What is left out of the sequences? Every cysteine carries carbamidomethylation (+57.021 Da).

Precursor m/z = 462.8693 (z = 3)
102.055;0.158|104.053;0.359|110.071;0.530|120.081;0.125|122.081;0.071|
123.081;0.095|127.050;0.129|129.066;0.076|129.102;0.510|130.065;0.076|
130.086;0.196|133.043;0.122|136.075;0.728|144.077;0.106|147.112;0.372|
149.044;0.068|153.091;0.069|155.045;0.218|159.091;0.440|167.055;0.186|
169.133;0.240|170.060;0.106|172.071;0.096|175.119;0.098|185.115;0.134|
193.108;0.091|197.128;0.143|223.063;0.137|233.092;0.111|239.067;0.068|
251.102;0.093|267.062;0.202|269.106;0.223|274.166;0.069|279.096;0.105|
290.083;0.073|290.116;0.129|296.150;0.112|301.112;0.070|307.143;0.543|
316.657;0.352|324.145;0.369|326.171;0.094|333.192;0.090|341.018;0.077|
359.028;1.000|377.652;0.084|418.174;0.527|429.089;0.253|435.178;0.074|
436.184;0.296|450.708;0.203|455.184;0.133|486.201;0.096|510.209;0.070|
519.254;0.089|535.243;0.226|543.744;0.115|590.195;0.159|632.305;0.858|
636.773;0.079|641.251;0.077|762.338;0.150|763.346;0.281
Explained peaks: {"102.055": "immonium E", "104.053": "immonium M", "110.071": "immonium H", "129.102": "y1-H2O", "130.086": "y1-NH3", "133.043": "immonium C(cam)", "144.077": "a2", "147.112": "y1", "155.045": "b2-NH3", "159.091": "immonium W", "169.133": "PV-CO internal", "172.071": "b2", "197.128": "PV internal", "269.106": "HM internal", "290.116": "y2-NH3", "296.150": "WH-CO internal", "301.112": "b3", "307.143": "y2", "316.657": "y5++", "324.145": "WH internal", "326.171": "PVE internal", "418.174": "y3-H2O", "436.184": "y3", "450.708": "y7++", "455.184": "WHM internal", "486.201": "PVEC internal", "510.209": "GEWH internal", "543.744": "y8++", "632.305": "y5", "636.773": "y10++", "763.346": "y6"}
First choice: NGEWHMPVECK
Estimated probability: 99%
Also possible: none in contention
Formula: C59H87N17O18S2; Monoisotopic mass: 1385.5856 Da; Bond coverage: 9 of 10; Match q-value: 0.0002; Precursor neutral mass: 1385.586 Da; Order not fixed by the main ion series: P7-V8

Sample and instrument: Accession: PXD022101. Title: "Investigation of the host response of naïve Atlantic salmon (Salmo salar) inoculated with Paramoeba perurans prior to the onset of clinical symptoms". Origin (species): Salmo salar. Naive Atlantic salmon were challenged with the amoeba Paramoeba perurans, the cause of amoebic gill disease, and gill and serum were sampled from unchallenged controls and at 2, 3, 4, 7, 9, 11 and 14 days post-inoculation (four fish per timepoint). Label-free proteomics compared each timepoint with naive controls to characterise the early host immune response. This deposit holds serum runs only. The digesting enzyme was trypsin. The mass spectrometer used was Q Exactive, with HCD as the fragmentation method.